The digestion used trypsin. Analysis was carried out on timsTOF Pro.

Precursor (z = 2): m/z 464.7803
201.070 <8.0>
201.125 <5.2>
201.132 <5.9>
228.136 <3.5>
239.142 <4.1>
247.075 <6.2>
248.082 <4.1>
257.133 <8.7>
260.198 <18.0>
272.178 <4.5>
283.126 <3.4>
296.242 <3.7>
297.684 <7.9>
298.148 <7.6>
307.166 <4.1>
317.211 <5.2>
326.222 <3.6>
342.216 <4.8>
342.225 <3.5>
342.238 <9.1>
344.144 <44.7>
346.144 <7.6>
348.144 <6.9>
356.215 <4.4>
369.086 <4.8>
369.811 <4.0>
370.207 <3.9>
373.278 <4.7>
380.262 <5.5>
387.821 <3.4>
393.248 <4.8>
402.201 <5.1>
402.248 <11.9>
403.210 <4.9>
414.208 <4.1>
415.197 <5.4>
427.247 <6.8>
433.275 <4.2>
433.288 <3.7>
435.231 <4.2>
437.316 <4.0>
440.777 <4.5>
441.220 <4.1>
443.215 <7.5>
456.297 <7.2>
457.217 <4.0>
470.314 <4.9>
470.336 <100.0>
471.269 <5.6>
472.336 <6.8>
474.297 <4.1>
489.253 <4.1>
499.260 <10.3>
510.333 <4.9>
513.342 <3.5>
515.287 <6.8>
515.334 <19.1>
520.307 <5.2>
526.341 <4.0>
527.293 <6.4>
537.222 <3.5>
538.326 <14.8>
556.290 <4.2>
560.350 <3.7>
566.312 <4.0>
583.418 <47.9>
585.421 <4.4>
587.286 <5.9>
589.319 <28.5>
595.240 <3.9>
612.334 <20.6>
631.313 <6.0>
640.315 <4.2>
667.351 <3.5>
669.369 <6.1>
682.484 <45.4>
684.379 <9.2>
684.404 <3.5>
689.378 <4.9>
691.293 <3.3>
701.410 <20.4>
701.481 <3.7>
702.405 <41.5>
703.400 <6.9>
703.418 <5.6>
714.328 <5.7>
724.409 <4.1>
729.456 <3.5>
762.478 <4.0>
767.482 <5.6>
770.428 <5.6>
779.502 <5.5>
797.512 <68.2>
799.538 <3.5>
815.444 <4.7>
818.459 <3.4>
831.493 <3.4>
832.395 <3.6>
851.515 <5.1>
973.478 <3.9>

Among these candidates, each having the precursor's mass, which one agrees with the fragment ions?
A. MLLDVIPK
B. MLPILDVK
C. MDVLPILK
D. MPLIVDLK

MDVLPILK, option C.

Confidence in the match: firm
Annotation:
260.20: y2
373.28: y3
470.34: y4
583.42: y5
682.48: y6
797.51: y7
247.08: b2
346.14: b3
556.29: b5
669.37: b6
779.50: y7-H2O
441.22: b4-H2O
437.32: internal LPIL